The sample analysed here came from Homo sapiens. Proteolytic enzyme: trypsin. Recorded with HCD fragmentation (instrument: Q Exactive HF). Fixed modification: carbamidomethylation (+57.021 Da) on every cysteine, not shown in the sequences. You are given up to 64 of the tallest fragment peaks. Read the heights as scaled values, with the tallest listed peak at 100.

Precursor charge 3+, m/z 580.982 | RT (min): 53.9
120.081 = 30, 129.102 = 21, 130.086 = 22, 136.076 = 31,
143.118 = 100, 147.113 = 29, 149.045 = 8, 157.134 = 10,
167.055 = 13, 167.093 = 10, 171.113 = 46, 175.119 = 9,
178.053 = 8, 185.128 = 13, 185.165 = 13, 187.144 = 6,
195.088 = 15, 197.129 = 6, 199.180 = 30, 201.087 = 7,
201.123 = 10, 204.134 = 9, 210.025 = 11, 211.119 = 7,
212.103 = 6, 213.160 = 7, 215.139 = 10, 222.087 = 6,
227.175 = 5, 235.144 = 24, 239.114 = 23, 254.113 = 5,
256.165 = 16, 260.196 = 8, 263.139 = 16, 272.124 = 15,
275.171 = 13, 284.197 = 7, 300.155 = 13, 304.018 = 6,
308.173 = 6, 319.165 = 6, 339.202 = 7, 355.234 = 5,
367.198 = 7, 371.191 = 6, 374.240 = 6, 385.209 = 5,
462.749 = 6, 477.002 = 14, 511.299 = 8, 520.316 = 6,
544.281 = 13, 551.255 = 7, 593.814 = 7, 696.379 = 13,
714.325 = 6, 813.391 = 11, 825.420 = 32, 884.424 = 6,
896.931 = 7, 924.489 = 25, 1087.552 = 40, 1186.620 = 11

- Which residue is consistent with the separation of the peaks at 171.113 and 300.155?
  Observed 129.042, residue mass 129.043, matched to glutamate (E).

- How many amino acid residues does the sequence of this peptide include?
  The peptide is 17 residues long.

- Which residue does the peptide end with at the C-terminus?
  K (lysine).

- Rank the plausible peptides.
  GLEAALVYVENAHVAGK [0.99]

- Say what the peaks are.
  - y1, 147.11
- y2, 204.13
- y3, 275.17
- y4, 374.24
- y5, 511.30
- y7, 696.38
- y8, 825.42
- y9, 924.49
- y9 2+, 462.75
- y10, 1087.55
- y10 2+, 544.28
- y11, 1186.62
- y11 2+, 593.81
- b2, 171.11
- b3, 300.16
- b4, 371.19
- y1-H2O, 129.10
- y1-NH3, 130.09
- a2, 143.12
- internal-AL-CO, 157.13
- internal-AL, 185.13
- internal-LV-CO, 185.17
- internal-EA, 201.09
- internal-LV, 213.16
- internal-VY-CO, 235.14
- internal-EAA-H2O, 254.11
- internal-AAL, 256.17
- internal-VY, 263.14
- internal-EAA, 272.12
- internal-ALV, 284.20
- internal-AHV, 308.17
- internal-AALV, 355.23
- internal-LEAA, 385.21
- imm. Y, 136.08

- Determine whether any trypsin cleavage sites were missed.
  Missed cleavages: none.

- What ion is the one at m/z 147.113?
  Assignment for m/z 147.113: y1, i.e. the last residue (K), charge 1+.

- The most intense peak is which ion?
  m/z 143.118 represents a2, namely the first 2 residues (GL), charge 1+, minus CO.

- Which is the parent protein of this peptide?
  Cytoskeleton-associated protein 5 (CKAP5, Q14008), residues 68 to 84.